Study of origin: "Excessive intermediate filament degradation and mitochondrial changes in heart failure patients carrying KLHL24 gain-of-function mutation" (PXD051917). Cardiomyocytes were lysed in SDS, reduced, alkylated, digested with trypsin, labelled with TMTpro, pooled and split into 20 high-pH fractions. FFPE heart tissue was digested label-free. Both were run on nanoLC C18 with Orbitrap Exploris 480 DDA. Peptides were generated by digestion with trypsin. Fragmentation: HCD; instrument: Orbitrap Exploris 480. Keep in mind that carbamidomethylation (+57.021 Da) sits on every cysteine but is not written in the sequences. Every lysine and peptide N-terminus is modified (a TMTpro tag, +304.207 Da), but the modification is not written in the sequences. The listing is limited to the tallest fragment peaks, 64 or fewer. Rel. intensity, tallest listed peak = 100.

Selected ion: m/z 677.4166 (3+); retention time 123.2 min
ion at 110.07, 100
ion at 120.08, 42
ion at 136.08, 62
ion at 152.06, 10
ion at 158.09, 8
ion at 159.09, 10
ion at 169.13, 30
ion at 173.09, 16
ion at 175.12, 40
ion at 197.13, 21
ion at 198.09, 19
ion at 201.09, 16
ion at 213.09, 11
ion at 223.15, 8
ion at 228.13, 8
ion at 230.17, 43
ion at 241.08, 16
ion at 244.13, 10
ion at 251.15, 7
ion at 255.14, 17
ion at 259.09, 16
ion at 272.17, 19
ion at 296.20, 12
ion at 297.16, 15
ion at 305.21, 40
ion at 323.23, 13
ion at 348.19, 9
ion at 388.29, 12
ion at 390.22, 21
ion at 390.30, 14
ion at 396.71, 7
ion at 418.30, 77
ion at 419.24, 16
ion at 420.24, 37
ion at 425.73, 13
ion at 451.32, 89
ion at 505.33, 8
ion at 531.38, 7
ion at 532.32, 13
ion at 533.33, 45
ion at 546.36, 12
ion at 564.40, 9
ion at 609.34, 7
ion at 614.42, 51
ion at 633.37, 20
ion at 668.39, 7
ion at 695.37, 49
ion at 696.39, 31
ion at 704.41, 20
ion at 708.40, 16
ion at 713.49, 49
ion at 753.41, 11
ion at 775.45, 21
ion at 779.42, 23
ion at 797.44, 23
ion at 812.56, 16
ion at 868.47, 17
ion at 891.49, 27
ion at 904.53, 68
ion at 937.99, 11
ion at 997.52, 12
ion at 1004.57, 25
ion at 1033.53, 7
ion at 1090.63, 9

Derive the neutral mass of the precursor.
By the relation M = (m/z − 1.00728) × 3, M is 2029.228 Da.

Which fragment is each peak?
175.12: y_1 +R
609.34: y_5
708.40: y_6 +V
904.53: y_8 +PV
1090.63: y_10 +SV
418.30: b_1 +I
614.42: b_3 +PV
713.49: b_4 +V
812.56: b_5 +V
158.09: y_1-17
390.30: a_1
296.20: internal PVV
136.08: imm Y
305.21: intact tag

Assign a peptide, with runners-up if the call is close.
IPVVVQSVPVVYTAVR 99%